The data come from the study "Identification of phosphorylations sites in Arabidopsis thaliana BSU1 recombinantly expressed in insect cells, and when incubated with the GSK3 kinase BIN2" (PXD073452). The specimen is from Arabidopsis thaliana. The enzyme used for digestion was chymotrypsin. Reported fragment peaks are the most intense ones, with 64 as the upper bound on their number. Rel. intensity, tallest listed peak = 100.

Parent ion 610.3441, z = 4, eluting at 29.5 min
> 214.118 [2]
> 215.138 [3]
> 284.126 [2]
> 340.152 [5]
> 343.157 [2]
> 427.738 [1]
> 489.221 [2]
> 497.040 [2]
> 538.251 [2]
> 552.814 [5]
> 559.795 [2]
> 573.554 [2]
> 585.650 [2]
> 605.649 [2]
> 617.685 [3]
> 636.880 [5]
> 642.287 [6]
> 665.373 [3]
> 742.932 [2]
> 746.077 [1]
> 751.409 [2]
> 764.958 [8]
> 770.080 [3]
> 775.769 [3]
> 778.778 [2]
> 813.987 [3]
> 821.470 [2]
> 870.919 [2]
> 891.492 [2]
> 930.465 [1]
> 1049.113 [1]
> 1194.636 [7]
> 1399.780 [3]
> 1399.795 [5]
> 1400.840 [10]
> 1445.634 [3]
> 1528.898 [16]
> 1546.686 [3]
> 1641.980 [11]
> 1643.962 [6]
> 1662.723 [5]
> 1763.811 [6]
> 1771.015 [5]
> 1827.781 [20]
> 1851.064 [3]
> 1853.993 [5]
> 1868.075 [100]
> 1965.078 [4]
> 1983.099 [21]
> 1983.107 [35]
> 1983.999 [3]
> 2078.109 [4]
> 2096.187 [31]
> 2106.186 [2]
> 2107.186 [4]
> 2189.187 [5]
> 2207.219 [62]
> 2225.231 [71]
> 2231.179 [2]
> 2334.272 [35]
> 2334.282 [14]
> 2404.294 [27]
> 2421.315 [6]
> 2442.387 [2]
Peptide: NVEIDPEIQKVKSREREQIK [0.90]
Theoretical neutral mass: 2437.3289 Da
Bond coverage: 9 of 19
Taxon: Homo sapiens
Cleavage: one end was not made by the enzyme
Peak assignments: 1868.075 = y15 | 2225.231 = y18 | 2207.219 = y18-H2O | 2096.187 = y17 | 1983.099 = y16 | 1528.898 = y12 | 1641.980 = y13 | 1400.840 = y11 | 764.958 = y12++ | 1771.015 = y14 | 636.880 = y10++ | 1965.078 = y16-H2O | 1851.064 = y15-NH3 | 343.157 = b3 | 214.118 = b2